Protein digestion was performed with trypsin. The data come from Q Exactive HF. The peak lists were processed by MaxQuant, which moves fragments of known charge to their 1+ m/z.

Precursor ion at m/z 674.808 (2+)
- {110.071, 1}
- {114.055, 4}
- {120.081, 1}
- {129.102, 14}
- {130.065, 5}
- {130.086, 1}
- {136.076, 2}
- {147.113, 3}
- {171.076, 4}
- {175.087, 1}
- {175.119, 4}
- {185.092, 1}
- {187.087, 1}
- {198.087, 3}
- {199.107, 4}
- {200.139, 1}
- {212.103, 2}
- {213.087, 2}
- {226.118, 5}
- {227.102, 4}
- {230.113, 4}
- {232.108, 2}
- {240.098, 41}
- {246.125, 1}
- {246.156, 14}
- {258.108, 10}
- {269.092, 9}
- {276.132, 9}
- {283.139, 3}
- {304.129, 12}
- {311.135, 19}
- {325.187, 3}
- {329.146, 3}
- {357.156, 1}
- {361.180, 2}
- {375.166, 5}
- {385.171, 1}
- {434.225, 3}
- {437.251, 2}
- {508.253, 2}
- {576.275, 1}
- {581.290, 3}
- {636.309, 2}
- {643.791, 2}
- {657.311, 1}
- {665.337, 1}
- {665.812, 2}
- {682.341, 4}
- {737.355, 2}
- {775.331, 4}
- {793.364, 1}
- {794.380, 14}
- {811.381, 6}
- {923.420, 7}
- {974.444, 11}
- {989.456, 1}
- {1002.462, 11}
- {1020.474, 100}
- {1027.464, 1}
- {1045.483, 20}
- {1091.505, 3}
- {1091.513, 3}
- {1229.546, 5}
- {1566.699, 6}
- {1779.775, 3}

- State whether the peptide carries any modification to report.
  Yes, it is modified: acetylation on the N-terminus.

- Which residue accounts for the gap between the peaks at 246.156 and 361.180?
  Gap 115.024: aspartate (D), residue mass 115.027.

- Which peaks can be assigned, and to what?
  y9 (1020.474), b3-18 (240.098), b4-18 (311.135), y7 (794.380), y2 (246.156), y9-18 (1002.462), b3 (258.108), internal-QF (276.132), y8 (923.420), y1 (175.119), b2 (171.076), b1 (114.055), internal-PE (227.102), a3 (230.113), internal-PE-28 (199.107), y10 (1091.513), b4 (329.146), y5 (636.309), y4 (508.253), prec-18^2 (665.812), y3 (361.180), y6 (737.355), imm(F) (120.081), internal-SAPE (385.171)

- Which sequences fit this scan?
  (+42.01)-AGSAPEGTQFDAR - 0.99

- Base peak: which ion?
  The ion y9 accounts for m/z 1020.474: the last 9 residues (PEGTQFDAR), charge 1+.